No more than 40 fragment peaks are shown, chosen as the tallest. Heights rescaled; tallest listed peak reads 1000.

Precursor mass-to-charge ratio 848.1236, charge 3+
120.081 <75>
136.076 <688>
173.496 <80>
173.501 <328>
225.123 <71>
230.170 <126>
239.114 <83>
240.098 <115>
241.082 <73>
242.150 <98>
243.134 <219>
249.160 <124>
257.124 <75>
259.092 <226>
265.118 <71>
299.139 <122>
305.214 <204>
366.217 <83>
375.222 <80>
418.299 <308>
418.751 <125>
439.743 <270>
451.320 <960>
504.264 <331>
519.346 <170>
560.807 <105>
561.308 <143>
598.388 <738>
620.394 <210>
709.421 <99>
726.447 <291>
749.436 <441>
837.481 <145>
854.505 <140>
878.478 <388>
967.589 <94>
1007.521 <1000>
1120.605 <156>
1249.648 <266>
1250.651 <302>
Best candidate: [TMTpro]-ITTEEEIEYYIQQFK[TMTpro], probability 0.99
Theoretical neutral mass: 2541.3500 Da
Precursor neutral mass: 2541.349 Da
Identified fragments: y(1) +K[TMTpro] 451.320, y(2) +F 598.388, y(3) +Q 726.447, y(4) +Q 854.505, y(5) +I 967.589, b(1) +[TMTpro]-I 418.299, b(2) +T 519.346, b(3) +T 620.394, b(4) +E 749.436, b(5) +E 878.478, b(6) +E 1007.521, b(7) +I 1120.605, b(8) +E 1249.648, y(3)-NH3 709.421, y(4)-NH3 837.481, EI-H2O internal 225.123, EE-H2O internal 241.082, IQ internal 242.150, EI internal 243.134, QQ internal 257.124, EE internal 259.092, imm(F) 120.081, imm(Y) 136.076, whole tag 305.214, b(8) iso1 1250.651

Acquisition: Material from Rattus norvegicus was analysed. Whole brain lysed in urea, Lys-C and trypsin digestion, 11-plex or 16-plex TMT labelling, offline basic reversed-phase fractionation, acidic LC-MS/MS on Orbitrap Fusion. Peptides were produced with trypsin as the protease. Setup: Orbitrap Fusion, HCD.